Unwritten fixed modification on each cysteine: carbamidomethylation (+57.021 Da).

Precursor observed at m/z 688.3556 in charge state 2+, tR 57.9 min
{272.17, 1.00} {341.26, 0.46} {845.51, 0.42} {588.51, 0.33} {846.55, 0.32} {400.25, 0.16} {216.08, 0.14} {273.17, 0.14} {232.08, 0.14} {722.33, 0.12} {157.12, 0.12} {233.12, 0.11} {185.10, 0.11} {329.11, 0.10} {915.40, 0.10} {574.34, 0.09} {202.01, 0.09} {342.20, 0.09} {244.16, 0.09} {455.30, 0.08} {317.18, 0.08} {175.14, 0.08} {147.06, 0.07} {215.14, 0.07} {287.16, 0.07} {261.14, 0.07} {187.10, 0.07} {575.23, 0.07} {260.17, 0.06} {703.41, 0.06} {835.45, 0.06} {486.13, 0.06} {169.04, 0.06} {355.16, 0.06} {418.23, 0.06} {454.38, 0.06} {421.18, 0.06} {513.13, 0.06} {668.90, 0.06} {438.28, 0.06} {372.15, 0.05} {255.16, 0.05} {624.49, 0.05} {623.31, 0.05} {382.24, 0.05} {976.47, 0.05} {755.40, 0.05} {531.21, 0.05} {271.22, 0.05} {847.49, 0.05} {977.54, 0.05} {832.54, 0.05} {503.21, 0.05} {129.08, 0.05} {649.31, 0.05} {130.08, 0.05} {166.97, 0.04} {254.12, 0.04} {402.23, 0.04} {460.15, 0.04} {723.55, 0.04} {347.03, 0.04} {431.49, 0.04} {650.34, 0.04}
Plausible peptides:
* LASGAMPVVYDPR	firm
Modifications: none | Elemental formula: C61H98N16O18S | Calculated monoisotopic mass: 1374.6966 Da | Error: +0.1 ppm | Bonds covered: 6 of 12 | Stretches of unproven order: L1-A2, S3-G4, P7-V8, V9-P12
Peak labels:
ion	m/z
y2 or b3	272.17
y7	845.51
b5	400.25
a2 or y1-18	157.12
b2	185.10
b4	329.11
a3	244.16
y1	175.14
a5	372.15
b5-18	382.24
y8	976.47
b6	531.21
y5	649.31

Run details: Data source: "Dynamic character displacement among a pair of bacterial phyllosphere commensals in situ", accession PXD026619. Species listed for the study: Rhizobium sp. Leaf68 and Sphingomonas sp. Leaf257. The peptides come from proteins digested with trypsin. Fragmentation: HCD; instrument: Orbitrap Fusion. Fragments were measured at unit resolution, so match them within 0.5 m/z.